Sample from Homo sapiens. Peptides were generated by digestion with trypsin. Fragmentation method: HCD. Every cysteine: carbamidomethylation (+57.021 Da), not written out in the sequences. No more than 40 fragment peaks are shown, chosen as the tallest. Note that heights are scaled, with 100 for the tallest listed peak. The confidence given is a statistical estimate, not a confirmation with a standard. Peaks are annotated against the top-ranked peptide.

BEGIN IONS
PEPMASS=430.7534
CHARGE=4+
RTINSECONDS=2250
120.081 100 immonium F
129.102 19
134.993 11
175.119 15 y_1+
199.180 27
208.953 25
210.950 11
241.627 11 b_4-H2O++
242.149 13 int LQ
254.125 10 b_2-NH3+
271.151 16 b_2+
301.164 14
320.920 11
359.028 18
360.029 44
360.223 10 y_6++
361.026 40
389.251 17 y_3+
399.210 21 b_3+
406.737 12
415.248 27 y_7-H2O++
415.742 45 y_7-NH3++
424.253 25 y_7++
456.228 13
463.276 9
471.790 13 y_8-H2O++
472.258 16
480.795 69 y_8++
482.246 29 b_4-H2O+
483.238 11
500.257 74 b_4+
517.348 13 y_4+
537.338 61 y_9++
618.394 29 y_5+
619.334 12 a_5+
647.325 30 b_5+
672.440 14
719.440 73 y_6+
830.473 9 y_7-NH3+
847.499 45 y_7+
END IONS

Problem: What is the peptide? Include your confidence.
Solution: NRQTFLLQTTKLTR
How sure: very strong, 99%

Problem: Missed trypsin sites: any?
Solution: It contains 2, located after R2 and K11.